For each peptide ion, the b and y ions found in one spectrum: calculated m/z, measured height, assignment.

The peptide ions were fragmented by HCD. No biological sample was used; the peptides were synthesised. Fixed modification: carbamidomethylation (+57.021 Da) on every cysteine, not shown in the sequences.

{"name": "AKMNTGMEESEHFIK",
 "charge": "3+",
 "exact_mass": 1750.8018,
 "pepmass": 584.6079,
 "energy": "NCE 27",
 "masses": [147.11, 200.14, 260.20, 272.67, 331.18, 380.70, 407.27, 445.22, 509.75, 544.32, 546.27, 603.29, 603.78, 654.30, 673.37, 711.32, 734.33, 746.81, 760.40, 776.84, 803.36, 863.38, 889.44, 992.42, 1018.48, 1149.52, 1206.55],
 "heights": [21, 29, 8, 3, 3, 13, 11, 11, 10, 13, 2, 13, 8, 21, 5, 24, 13, 16, 31, 100, 15, 11, 24, 2, 19, 3, 6],
 "ion": ["y1", "b2", "y2", "y4++", "b3", "y6++", "y3", "b4", "y8++", "y4", "b5", "b6", "y10++", "y11++", "y5", "y12++", "b7", "b13++", "y6", "y13++", "b14++", "b8", "y7", "b9", "y8", "y9", "y10"]}

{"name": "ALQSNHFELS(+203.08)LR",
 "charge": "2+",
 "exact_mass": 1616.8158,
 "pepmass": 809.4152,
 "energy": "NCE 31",
 "masses": [175.12, 185.13, 288.20, 313.19, 400.22, 514.26, 552.79, 578.31, 651.32, 653.33, 691.40, 717.35, 773.90, 798.39, 820.44, 927.43, 967.51, 1040.52, 1104.57, 1218.61, 1305.64, 1433.70],
 "heights": [44, 43, 23, 51, 12, 12, 30, 35, 62, 25, 48, 48, 11, 31, 52, 42, 100, 36, 89, 40, 97, 25],
 "ion": ["y1", "b2", "y2", "b3", "b4", "b5", "y7++", "y3", "b6", "y9++", "y4", "y10++", "y11++", "b7", "y5", "b8", "y6", "b9", "y7", "y8", "y9", "y10"]}

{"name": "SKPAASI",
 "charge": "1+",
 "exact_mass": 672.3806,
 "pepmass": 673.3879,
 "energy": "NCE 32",
 "masses": [216.13, 219.13, 290.17, 313.19, 361.21, 384.22, 455.26, 458.26, 542.29, 586.36],
 "heights": [3, 5, 8, 2, 2, 2, 8, 100, 5, 3],
 "ion": ["b2", "y2", "y3", "b3", "y4", "b4", "b5", "y5", "b6", "y6"]}

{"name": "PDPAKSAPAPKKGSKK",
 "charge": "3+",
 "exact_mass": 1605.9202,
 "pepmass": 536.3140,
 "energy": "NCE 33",
 "masses": [147.11, 213.09, 275.21, 386.76, 419.26, 470.80, 506.32, 547.36, 549.84, 613.88, 623.35, 649.40, 697.93, 730.91, 755.44, 772.50, 843.54, 940.59, 1098.66],
 "heights": [17, 51, 4, 18, 5, 11, 5, 7, 18, 21, 9, 16, 100, 9, 20, 16, 5, 18, 7],
 "ion": ["y1", "b2", "y2", "y7++", "y4", "y9++", "y10++", "y5", "y11++", "y12++", "b13++", "y13++", "y14++", "b15++", "y15++", "y7", "y8", "y9", "y11"]}

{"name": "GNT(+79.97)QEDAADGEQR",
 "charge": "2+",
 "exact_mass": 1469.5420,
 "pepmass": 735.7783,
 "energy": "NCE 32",
 "masses": [172.07, 175.12, 303.18, 353.09, 432.22, 489.24, 559.74, 604.27, 675.31, 746.34, 861.37, 990.41, 1118.47],
 "heights": [13, 11, 26, 9, 6, 62, 4, 53, 62, 61, 100, 99, 29],
 "ion": ["b2", "y1", "y2", "b3", "y3", "y4", "y10++", "y5", "y6", "y7", "y8", "y9", "y10"]}

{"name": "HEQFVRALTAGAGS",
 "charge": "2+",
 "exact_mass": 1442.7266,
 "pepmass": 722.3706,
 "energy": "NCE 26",
 "masses": [106.05, 163.07, 234.11, 267.11, 291.13, 362.17, 395.17, 434.72, 463.21, 491.27, 541.79, 542.24, 576.30, 577.31, 605.82, 641.34, 647.34, 669.85, 797.41, 803.44, 868.44, 902.51, 981.53, 1049.57, 1082.57, 1153.61, 1177.63, 1210.63, 1281.67, 1306.68],
 "heights": [1, 8, 2, 66, 7, 10, 10, 2, 14, 6, 19, 3, 2, 34, 49, 100, 2, 65, 6, 12, 3, 9, 17, 16, 7, 8, 46, 4, 4, 22],
 "ion": ["y1", "y2", "y3", "b2", "y4", "y5", "b3", "b7++", "y6", "b8++", "b9++", "b4", "y7", "b10++", "b11++", "b12++", "y8", "b13++", "b6", "y9", "b7", "y10", "b8", "y11", "b9", "b10", "y12", "b11", "b12", "y13"]}

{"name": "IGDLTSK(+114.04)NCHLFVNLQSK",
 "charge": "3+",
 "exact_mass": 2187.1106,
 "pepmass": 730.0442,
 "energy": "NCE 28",
 "masses": [147.11, 171.11, 234.14, 286.14, 362.20, 399.22, 415.22, 475.29, 589.33, 620.79, 623.32, 677.33, 680.35, 688.40, 801.41, 829.44, 835.47, 844.93, 857.42, 895.45, 943.48, 948.55, 952.00, 1009.51, 1038.02, 1245.64],
 "heights": [21, 19, 15, 71, 8, 5, 15, 7, 14, 6, 5, 7, 22, 14, 22, 8, 28, 69, 10, 100, 8, 17, 22, 24, 73, 7],
 "ion": ["y1", "b2", "y2", "b3", "y3", "b4", "b7++", "y4", "y5", "b10++", "y10++", "b11++", "y11++", "y6", "y12++", "b7", "y7", "y13++", "b14++", "y14++", "b8", "y8", "y15++", "y16++", "y17++", "y10"]}